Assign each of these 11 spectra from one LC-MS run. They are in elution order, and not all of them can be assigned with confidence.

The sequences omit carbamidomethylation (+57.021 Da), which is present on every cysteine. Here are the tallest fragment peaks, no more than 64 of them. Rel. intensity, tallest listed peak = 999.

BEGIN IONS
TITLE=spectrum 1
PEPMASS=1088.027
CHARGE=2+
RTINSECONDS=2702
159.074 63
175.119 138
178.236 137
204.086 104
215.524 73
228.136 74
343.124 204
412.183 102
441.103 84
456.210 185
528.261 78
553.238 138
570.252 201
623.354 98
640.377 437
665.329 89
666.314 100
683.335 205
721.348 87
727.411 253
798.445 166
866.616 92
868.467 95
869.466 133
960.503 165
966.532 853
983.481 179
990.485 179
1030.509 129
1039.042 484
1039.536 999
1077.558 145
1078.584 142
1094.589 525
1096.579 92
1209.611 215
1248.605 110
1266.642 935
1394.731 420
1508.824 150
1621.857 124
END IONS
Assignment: SAS(+79.97)DINLKGDQPAASPGPTLR (confidence 0.80); alternatively S(+79.97)ASDINLKGDQPAASPGPTLR (confidence 0.20)
Same sequence; the site is what is uncertain.
Neutral mass: 2174.039 Da
What each peak is for the leading candidate:
159.074  b2
175.119  y1
343.124  b4-H3PO4
412.183  int(DQPA)
441.103  b4
456.210  b5-H3PO4
570.252  b6-H3PO4
623.354  y6-NH3
640.377  y6
683.335  b7-H3PO4
727.411  y7
798.445  y8
966.532  y10
983.481  b10-H3PO4
1039.042  precursor-H3PO4++
1039.536  precursor-H3PO4++ isotope
1077.558  y11-NH3
1094.589  y11
1209.611  y12
1266.642  y13
1394.731  y14
1621.857  y16

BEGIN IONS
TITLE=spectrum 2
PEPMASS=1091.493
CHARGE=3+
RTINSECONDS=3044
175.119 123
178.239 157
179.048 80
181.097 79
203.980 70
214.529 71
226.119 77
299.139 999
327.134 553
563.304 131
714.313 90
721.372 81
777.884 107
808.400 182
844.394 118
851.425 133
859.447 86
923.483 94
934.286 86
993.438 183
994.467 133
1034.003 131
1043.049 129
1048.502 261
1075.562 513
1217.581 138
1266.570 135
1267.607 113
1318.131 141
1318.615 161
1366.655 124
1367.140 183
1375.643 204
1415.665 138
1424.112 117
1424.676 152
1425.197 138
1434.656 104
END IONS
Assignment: YYVNTTTNETTWERPSSS(+79.97)PGISASPGPHR (confidence 0.55); alternatively YYVNTTTNETTWERPS(+79.97)SSPGISASPGPHR (confidence 0.10); alternatively YYVNTT(+79.97)TNETTWERPSSSPGISASPGPHR (confidence 0.05); alternatively YYVNTTTNETTWERPSS(+79.97)SPGISASPGPHR (confidence 0.05)
Same sequence; the site is what is uncertain.
Neutral mass: 3271.457 Da
What each peak is for the leading candidate:
175.119  y1
299.139  a2
327.134  b2
563.304  y5
721.372  y7
808.400  y8
1075.562  y11
1267.607  y24-H3PO4++
1318.131  y25-H3PO4++
1424.676  y27-H3PO4++

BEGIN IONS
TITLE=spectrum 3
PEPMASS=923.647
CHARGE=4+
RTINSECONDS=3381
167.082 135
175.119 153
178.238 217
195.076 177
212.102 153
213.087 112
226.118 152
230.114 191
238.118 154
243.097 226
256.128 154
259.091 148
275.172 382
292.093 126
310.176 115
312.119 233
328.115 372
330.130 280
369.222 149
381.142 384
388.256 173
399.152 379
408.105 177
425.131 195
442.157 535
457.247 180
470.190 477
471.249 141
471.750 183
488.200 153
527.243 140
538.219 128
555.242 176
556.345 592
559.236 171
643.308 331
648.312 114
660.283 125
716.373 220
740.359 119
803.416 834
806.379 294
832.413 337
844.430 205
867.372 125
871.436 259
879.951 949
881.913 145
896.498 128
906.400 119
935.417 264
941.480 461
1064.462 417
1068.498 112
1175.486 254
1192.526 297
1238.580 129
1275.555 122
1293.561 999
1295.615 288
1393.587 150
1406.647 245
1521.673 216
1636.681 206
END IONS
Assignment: (+42.01)-AESSAATQS(+79.97)PSVSSSSSGAEPSALGGGGGS(+79.97)PGACPALGAK (confidence 0.75)
Neutral mass: 3690.559 Da
What each peak is:
212.102  int(SAA-H2O)
226.118  int(PGA)
230.114  int(SAA)
238.118  int(PSA-H2O)
243.097  b2
256.128  int(PSA)
275.172  y3
312.119  b3-H2O
330.130  b3
388.256  y4
399.152  b4-H2O
470.190  b5-H2O
471.249  y10++
488.200  b5
556.345  y6
559.236  b6
648.312  y16-H3PO4++
660.283  b7
716.373  y7
832.413  y20-H3PO4++
844.430  y9
941.480  y10
1238.580  y15-H3PO4
1295.615  y16-H3PO4
1393.587  y16

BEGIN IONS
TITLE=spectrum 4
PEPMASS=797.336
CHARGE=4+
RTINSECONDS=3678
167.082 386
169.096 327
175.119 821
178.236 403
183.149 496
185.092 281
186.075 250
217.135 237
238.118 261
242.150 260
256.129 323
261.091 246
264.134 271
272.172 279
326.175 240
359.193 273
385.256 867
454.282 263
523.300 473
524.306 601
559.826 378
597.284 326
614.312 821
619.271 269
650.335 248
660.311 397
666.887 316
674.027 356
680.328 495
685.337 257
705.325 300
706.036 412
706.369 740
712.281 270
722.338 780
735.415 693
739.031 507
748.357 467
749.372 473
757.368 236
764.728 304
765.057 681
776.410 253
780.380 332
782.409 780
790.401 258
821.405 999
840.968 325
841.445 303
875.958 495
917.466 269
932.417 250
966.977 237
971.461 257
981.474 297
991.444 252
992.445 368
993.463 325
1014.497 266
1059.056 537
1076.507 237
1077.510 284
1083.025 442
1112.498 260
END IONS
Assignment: KYSDVEVPASVTGHSFASDGDS(+79.97)GTCS(+79.97)PLR (confidence 0.30); alternatively KYSDVEVPAS(+79.97)VTGHSFASDGDSGTCS(+79.97)PLR (confidence 0.20); alternatively KYSDVEVPASVTGHSFAS(+79.97)DGDSGTCS(+79.97)PLR (confidence 0.15); alternatively KYSDVEVPASVTGHS(+79.97)FASDGDSGTCS(+79.97)PLR (confidence 0.05)
Same sequence; the site is what is uncertain.
Neutral mass: 3185.315 Da
What each peak is for the leading candidate:
175.119  y1
385.256  y3
454.282  y4-H3PO4
614.312  y5-H3PO4
712.281  y5
722.338  b6
821.405  b7
1076.507  b10
1077.510  b10 isotope

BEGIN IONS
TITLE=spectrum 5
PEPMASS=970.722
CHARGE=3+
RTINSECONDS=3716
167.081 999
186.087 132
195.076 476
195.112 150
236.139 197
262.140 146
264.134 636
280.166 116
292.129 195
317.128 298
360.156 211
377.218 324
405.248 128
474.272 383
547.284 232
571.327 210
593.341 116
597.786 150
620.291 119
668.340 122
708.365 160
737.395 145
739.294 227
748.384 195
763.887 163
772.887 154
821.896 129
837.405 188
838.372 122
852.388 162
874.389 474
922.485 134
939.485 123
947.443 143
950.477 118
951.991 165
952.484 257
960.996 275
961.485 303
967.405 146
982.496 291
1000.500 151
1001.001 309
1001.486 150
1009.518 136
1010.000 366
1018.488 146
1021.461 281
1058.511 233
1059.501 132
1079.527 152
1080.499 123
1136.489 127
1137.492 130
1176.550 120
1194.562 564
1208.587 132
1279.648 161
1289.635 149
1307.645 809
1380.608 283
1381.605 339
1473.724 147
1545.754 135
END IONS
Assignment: MGQAGS(+79.97)TIS(+79.97)NSHAQPFDFPDDSQNAK (confidence 0.15); alternatively MGQAGS(+79.97)TISNS(+79.97)HAQPFDFPDDSQNAK (confidence 0.10); alternatively MGQAGS(+79.97)T(+79.97)ISNSHAQPFDFPDDSQNAK (confidence 0.10); alternatively MGQAGST(+79.97)IS(+79.97)NSHAQPFDFPDDSQNAK (confidence 0.10)
Same sequence; the site is what is uncertain.
Neutral mass: 2909.144 Da
What each peak is for the leading candidate:
317.128  b3
547.284  y5
874.389  y8
1021.461  y9
1136.489  y10
1137.492  y10 isotope
1380.608  y12
1381.605  y12 isotope

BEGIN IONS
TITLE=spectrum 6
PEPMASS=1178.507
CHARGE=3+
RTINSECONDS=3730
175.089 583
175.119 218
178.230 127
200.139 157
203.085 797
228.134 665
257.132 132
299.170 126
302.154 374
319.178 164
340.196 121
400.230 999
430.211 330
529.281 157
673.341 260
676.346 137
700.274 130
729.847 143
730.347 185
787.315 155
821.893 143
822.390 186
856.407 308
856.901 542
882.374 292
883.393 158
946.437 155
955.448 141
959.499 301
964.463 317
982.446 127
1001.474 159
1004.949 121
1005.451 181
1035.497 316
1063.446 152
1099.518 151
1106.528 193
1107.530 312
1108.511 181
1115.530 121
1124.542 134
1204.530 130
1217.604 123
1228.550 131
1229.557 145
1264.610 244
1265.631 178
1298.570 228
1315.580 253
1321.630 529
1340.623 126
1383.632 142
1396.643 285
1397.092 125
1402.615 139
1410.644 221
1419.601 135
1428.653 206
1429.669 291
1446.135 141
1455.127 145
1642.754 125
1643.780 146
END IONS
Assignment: AMVQVSDQTMHSIPTS(+79.97)PSHGSAAAYQGFS(+79.97)PQR (confidence 0.90); alternatively AMVQVSDQTMHSIPT(+79.97)SPSHGSAAAYQGFS(+79.97)PQR (confidence 0.05)
Same sequence; the site is what is uncertain.
Calculated mass: 3532.4942 Da
Neutral mass: 3532.499 Da
What each peak is for the leading candidate:
175.089  a2
175.119  y1
200.139  int(VQ-CO)
203.085  b2
228.134  int(VQ)
302.154  b3
400.230  y3
430.211  b4
529.281  b5
673.341  y6-H3PO4
729.847  y14-H3PO4++
730.347  y14-H3PO4++ isotope
821.893  y16-H3PO4++
822.390  y16-H3PO4++ isotope
964.463  y8-H3PO4
1035.497  y9-H3PO4
1106.528  y10-H3PO4
1204.530  y10
1228.550  b11
1229.557  b11 isotope
1264.610  y12-H3PO4
1315.580  b12
1321.630  y13-H3PO4
1410.644  b13-H2O
1419.601  y13
1428.653  b13
1642.754  y16-H3PO4

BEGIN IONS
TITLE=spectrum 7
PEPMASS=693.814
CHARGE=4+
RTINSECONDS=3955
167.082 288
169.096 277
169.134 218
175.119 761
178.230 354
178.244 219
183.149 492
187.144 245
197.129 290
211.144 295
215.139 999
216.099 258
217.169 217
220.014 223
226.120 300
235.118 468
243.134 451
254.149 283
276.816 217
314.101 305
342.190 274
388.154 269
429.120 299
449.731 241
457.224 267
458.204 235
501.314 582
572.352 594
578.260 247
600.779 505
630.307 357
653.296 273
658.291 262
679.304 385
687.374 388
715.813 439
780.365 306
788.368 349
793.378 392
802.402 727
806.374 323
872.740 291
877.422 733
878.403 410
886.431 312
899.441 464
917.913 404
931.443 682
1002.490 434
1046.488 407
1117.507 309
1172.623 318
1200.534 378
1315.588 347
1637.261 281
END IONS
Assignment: IEDSEPHIPLIDDT(+79.97)DAEDDAPTKR (confidence 0.99)
Calculated mass: 2771.2175 Da
Neutral mass: 2771.227 Da
What each peak is:
169.096  int(AP)
175.119  y1
183.149  int(IP-CO)
211.144  int(IP)
215.139  a2
235.118  int(PH)
243.134  b2
457.224  y8-H2O++
501.314  y4
572.352  y5
600.779  y11-H3PO4++
658.291  y12-H3PO4++
687.374  y6
715.813  y13-H3PO4++
802.402  y7
877.422  y16-H3PO4++
931.443  y8
1002.490  y9
1117.507  y10
1200.534  y11-H3PO4
1315.588  y12-H3PO4

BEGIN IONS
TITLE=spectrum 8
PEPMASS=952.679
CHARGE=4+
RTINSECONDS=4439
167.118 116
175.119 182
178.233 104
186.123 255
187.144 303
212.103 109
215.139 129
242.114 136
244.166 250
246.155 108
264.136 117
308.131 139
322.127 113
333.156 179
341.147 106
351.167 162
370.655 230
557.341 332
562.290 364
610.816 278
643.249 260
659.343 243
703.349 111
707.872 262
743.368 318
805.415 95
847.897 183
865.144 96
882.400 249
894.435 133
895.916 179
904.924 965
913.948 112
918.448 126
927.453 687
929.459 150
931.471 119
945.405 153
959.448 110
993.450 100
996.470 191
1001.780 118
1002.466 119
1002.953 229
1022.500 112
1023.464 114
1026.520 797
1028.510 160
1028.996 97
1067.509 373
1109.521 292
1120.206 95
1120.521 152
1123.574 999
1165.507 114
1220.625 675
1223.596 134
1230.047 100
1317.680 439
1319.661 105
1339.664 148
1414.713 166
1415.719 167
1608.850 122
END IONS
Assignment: TLGSQSFNTSDSTMLT(+79.97)PPSS(+79.97)PPPPPPPNEEPATLR (confidence 0.20); alternatively TLGS(+79.97)QSFNTSDSTMLTPPSS(+79.97)PPPPPPPNEEPATLR (confidence 0.10); alternatively TLGSQSFNTSDS(+79.97)TMLTPPSS(+79.97)PPPPPPPNEEPATLR (confidence 0.10); alternatively TLGSQS(+79.97)FNTSDSTMLTPPSS(+79.97)PPPPPPPNEEPATLR (confidence 0.10)
Same sequence; the site is what is uncertain.
Neutral mass: 3806.687 Da
What each peak is for the leading candidate:
175.119  y1
186.123  y3-H2O++
187.144  a2
212.103  int(PN)
215.139  b2
244.166  a3
341.147  int(PNE)
557.341  y5
562.290  y10++
610.816  y11++
643.249  int(PPSS(+79.97)PP)
659.343  y12++
707.872  y13++
931.471  y18-H3PO4++
1026.520  y9
1028.996  y19++
1123.574  y10
1220.625  y11
1317.680  y12
1608.850  y15

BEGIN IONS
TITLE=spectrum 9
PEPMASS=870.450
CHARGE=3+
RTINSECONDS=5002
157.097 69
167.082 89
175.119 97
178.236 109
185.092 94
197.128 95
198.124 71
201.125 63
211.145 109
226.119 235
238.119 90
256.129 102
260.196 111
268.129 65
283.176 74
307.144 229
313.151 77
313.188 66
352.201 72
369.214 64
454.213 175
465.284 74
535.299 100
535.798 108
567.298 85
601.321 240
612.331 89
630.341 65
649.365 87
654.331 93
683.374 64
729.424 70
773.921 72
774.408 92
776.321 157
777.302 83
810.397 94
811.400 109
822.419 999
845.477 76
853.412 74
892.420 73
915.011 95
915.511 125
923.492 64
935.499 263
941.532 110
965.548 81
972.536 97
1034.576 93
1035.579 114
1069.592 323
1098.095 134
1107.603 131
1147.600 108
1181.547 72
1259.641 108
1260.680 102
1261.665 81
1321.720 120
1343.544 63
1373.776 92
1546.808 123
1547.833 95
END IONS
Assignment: STKPSLS(+79.97)PGKPQSSLVIPASLFCK (confidence 0.65); alternatively STKPS(+79.97)LSPGKPQSSLVIPASLFCK (confidence 0.25)
Same sequence; the site is what is uncertain.
Neutral mass: 2608.328 Da
What each peak is for the leading candidate:
238.119  int(PAS-H2O)
256.129  int(PAS)
283.176  int(PGK)
307.144  y2
313.151  int(PQS)
313.188  int(KPS)
369.214  int(IPAS)
454.213  y3
567.298  y4
654.331  y5
683.374  b7-H3PO4
773.921  y14++
822.419  y7
845.477  b17-H3PO4++
915.011  y17++
915.511  y17++ isotope
935.499  y8
965.548  b10-H3PO4
1034.576  y9
1035.579  y9 isotope
1098.095  y21-H3PO4++
1261.665  y23++
1321.720  y12

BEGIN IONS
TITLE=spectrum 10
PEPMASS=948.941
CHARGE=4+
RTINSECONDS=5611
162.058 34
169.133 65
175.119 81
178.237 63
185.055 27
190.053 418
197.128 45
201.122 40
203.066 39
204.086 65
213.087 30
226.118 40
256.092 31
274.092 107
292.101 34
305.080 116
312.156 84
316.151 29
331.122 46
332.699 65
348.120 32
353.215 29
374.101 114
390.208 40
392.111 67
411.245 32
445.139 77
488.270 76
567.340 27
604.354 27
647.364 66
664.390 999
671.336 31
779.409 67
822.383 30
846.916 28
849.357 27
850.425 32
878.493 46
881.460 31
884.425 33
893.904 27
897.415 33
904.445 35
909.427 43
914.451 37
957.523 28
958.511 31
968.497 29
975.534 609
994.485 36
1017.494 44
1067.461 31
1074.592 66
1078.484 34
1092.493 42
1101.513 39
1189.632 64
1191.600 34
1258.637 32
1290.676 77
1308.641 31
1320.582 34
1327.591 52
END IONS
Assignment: (+42.01)-M(+15.99)DSASQDINLNS(+79.97)PNKGVLSDFMTDVPVDPGVVHR (confidence 0.60); alternatively (+42.01)-M(+15.99)DSASQDINLNSPNKGVLS(+79.97)DFMTDVPVDPGVVHR (confidence 0.20); alternatively (+42.01)-M(+15.99)DSAS(+79.97)QDINLNSPNKGVLSDFMTDVPVDPGVVHR (confidence 0.05)
Same sequence; the site is what is uncertain.
Neutral mass: 3791.735 Da
What each peak is for the leading candidate:
162.058  a1
169.133  int(VP-CO)
175.119  y1
185.055  int(DS-H2O)
190.053  b1
197.128  int(VP)
201.122  int(LS)
203.066  int(DS)
213.087  int(DP)
305.080  b2
312.156  int(DVP)
316.151  int(LSD)
331.122  int(SQD)
332.699  y6++
348.120  int(MTD)
353.215  int(PGVV)
374.101  b3-H2O
390.208  y7++
392.111  b3
411.245  y3
445.139  b4-H2O
488.270  y9++
567.340  y5
647.364  y6-NH3
664.390  y6
779.409  y7
878.493  y8
957.523  y9-H2O
958.511  y9-NH3
975.534  y9
1074.592  y10
1189.632  y11
1290.676  y12

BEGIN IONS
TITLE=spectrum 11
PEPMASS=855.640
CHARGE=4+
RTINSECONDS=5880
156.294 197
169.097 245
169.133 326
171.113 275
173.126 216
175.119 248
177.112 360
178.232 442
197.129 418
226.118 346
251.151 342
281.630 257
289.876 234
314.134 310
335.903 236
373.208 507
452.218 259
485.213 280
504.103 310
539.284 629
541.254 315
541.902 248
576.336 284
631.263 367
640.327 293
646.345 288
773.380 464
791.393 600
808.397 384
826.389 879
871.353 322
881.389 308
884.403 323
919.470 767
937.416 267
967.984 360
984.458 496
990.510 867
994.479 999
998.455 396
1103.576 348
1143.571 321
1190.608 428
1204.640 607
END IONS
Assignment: HLSNVSSTGS(+79.97)IDM(+15.99)VDS(+79.97)PQLATLADEVSASLAK (confidence 0.20); alternatively HLS(+79.97)NVSSTGSIDM(+15.99)VDS(+79.97)PQLATLADEVSASLAK (confidence 0.15); alternatively HLS(+79.97)NVSSTGS(+79.97)IDM(+15.99)VDSPQLATLADEVSASLAK (confidence 0.10); alternatively HLSNVS(+79.97)STGSIDM(+15.99)VDS(+79.97)PQLATLADEVSASLAK (confidence 0.10)
Same sequence; the site is what is uncertain.
Neutral mass: 3418.531 Da
What each peak is for the leading candidate:
251.151  b2
452.218  b4
576.336  y6
631.263  b12-NH3++
808.397  b8-H2O
826.389  b8
919.470  y9
990.510  y10
1103.576  y11
1204.640  y12

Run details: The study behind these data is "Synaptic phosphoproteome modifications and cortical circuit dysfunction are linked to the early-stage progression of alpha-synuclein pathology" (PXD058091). Sample: Mus musculus. Sample details: strain: C57; material: sensorimotor cortex homogenate; treatment: alpha-synuclein preformed fibrils; time: 3 months post-injection; extract: phosphopeptide enrichment (PolyMAC). Peptides were generated by digestion with trypsin. Instrument: Orbitrap Fusion Lumos, HCD.